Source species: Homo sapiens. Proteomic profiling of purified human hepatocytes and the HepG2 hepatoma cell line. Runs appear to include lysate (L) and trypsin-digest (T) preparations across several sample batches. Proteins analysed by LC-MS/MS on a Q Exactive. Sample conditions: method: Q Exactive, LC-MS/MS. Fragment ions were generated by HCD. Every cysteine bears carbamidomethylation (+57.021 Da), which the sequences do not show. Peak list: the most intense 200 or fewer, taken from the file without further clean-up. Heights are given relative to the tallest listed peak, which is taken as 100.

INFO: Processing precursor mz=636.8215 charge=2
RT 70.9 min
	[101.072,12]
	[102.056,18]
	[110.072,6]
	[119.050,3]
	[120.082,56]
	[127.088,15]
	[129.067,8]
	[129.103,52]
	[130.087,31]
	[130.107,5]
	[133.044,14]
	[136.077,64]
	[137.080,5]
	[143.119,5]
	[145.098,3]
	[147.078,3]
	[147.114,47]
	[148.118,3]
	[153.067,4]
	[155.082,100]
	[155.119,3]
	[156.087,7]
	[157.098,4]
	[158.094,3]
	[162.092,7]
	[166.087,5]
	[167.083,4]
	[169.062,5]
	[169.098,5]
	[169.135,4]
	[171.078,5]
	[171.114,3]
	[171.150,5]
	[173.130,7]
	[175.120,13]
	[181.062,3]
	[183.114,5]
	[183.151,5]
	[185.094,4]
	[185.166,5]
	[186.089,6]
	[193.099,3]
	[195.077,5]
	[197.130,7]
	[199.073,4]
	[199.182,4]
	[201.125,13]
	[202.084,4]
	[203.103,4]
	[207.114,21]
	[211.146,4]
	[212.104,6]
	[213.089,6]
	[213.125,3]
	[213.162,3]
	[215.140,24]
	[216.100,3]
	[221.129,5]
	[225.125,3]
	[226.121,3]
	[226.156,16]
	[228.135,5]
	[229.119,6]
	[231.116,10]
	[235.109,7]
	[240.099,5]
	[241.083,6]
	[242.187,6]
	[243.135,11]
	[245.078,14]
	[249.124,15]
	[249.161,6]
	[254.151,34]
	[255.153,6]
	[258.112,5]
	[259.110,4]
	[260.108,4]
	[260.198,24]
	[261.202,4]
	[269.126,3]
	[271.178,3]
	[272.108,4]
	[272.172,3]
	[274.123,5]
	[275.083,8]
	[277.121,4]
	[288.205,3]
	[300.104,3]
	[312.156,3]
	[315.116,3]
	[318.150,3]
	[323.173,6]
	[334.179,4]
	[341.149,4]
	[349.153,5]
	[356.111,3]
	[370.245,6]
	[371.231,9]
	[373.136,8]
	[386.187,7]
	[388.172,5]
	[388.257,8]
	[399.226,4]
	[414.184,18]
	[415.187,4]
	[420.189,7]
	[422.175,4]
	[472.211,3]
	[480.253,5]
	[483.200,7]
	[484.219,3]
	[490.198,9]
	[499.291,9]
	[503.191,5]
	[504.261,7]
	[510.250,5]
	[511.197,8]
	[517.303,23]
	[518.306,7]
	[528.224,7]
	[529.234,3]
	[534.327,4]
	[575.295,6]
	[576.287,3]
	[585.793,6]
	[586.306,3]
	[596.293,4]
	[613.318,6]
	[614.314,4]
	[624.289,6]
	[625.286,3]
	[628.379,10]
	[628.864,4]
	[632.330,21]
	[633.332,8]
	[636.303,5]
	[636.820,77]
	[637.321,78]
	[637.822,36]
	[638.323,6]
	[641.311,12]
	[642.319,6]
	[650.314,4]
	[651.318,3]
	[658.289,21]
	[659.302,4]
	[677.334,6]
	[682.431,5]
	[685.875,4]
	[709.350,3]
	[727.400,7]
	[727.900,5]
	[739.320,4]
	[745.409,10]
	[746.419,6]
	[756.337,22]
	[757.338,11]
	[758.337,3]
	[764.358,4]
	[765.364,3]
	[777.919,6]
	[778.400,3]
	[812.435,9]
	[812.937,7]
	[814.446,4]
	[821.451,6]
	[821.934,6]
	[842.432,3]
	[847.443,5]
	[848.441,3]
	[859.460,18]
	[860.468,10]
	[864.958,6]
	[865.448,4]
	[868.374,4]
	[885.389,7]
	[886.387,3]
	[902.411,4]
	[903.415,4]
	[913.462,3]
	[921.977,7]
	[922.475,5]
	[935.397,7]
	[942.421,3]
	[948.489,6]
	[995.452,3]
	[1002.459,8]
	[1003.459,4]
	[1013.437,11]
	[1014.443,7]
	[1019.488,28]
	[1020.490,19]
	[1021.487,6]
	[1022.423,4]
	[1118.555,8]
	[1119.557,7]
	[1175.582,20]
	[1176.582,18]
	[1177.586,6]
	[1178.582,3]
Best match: PGVCNLDEQLK [99%]
Modified residues: only the fixed ones
Formula: C53H89N15O19S
Theoretical neutral mass: 1271.6180 Da
Explained intensity: 59%
Interpreted peaks: Imm-Q (101.072); Imm-E (102.056); a2 (127.088); y1-H2O (129.103); y1-NH3 (130.087); y1-H2O iso1 (130.107); Imm-C(cam) (133.044); y1 (147.114); y1 iso1 (148.118); b2 (155.082); b2 iso1 (156.087); int(GV) (157.098); int(LD-CO) (201.125); a3 (226.156); int(NL) (228.135); int(LD) (229.119); int(EQ-H2O) (240.099); y2-H2O (242.187); int(DE) (245.078); b3 (254.151); b3 iso1 (255.153); int(EQ) (258.112); int(VC) (260.108); y2 (260.198); y2 iso1 (261.202); int(CN) (275.083); y3-H2O (370.245); y3-NH3 (371.231); int(DEQ) (373.136); a4 (386.187); y3 (388.257); b4 (414.184); b4 iso1 (415.187); y4-H2O (499.291); int(CNLD) (503.191); y8 2+ (510.250); b5-NH3 (511.197); y4 (517.303); y4 iso1 (518.306); b5 (528.224); a6 (613.318); b6-NH3 (624.289); y5 (632.330); y5 iso1 (633.332); precursor 2+ (636.820); precursor 2+ iso1 (637.321); precursor 2+ iso2 (637.822); precursor 2+ iso3 (638.323); b6 (641.311); b6 iso1 (642.319); y6-H2O (727.400); b7-NH3 (739.320); y6 (745.409); y6 iso1 (746.419); b7 (756.337); b7 iso1 (757.338); b7 iso2 (758.337); y7-NH3 (842.432); y7 (859.460); y7 iso1 (860.468); b8 (885.389); b8 iso1 (886.387); y8-NH3 (1002.459); y8-NH3 iso1 (1003.459); b9 (1013.437); b9 iso1 (1014.443); y8 (1019.488); y8 iso1 (1020.490); y8 iso2 (1021.487); y9 (1118.555); y9 iso1 (1119.557); y10 (1175.582); y10 iso1 (1176.582); y10 iso2 (1177.586); y10 iso3 (1178.582)